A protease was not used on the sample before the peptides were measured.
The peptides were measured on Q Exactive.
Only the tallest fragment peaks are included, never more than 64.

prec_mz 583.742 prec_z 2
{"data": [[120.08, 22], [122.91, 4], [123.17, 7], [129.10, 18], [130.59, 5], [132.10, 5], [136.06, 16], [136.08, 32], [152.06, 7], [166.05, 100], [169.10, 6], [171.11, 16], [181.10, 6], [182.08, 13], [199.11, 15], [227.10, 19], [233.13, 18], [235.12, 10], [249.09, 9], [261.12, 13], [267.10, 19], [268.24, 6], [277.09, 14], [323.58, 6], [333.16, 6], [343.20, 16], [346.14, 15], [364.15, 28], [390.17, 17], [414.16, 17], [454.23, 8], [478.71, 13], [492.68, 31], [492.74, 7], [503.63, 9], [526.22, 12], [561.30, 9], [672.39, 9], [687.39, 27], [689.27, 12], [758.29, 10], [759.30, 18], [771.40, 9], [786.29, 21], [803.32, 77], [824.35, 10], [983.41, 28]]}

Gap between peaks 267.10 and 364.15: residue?
The gap equals 97.05 and corresponds to proline (P), which has a residue mass of 97.05.

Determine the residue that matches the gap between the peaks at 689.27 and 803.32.
The gap is 114.05, which matches asparagine (N), residue mass 114.04.

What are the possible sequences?
YPEPSDNPTM(+15.99) (secure)

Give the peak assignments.
* 136.08 = immonium Y
* 166.05 = y(1)
* 171.11 = int. PT-CO
* 181.10 = int. PT-H2O
* 199.11 = int. PT
* 227.10 = int. PE
* 233.13 = a(2)
* 249.09 = y(2)-H2O
* 261.12 = b(2)
* 267.10 = y(2)
* 346.14 = y(3)-H2O
* 364.15 = y(3)
* 390.17 = b(3)
* 414.16 = int. PSDN
* 526.22 = int. PEPSD
* 689.27 = b(6)
* 759.30 = y(7)-H2O
* 786.29 = b(7)-NH3
* 803.32 = b(7)
* 983.41 = b(9)-H2O

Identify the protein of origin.
Mitogen-activated protein kinase-binding protein 1 (MAPKBP1, O60336), residues 956 to 965.

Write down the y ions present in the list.
y1, y2 and y3.